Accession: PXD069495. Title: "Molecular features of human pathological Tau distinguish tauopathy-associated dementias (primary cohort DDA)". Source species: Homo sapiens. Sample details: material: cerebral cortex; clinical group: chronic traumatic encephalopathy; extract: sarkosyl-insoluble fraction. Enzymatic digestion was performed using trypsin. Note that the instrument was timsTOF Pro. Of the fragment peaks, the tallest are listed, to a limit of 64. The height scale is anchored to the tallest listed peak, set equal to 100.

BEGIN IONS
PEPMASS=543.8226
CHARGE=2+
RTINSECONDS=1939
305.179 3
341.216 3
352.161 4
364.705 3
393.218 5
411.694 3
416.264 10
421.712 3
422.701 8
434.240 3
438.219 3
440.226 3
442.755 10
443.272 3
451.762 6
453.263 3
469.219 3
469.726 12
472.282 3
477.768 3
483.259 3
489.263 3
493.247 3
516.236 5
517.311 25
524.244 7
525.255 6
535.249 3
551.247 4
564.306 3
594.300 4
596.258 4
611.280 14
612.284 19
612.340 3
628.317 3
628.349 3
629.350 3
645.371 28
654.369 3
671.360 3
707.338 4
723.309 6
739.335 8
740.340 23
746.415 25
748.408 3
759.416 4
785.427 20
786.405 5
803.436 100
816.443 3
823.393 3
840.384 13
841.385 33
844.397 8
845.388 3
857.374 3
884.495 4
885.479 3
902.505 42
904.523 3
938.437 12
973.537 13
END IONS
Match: LAVGTQTGALR
Confidence in the match: 0.99
Other contenders: none
Elemental formula: C46H83N15O15
Theoretical neutral mass: 1085.6193 Da
Precursor error: +10.4 ppm
Explained intensity: 53%
Cleavages seen: 7 of 10
Precursor neutral mass: 1085.631 Da
Order not shown by the fragments: G8-R11
Explained peaks: {"y4": 416.264, "y5": 517.311, "y6": 645.371, "y7": 746.415, "y8": 803.436, "y9": 902.505, "y9^2": 451.762, "y10": 973.537, "b4": 341.216, "b7": 671.360, "y6-NH3": 628.349, "y7-H2O^2": 364.705, "y8-H2O": 785.427, "y8-NH3": 786.405, "y8-H2O^2": 393.218, "y9-H2O": 884.495, "y9-NH3": 885.479, "y9-H2O^2": 442.755}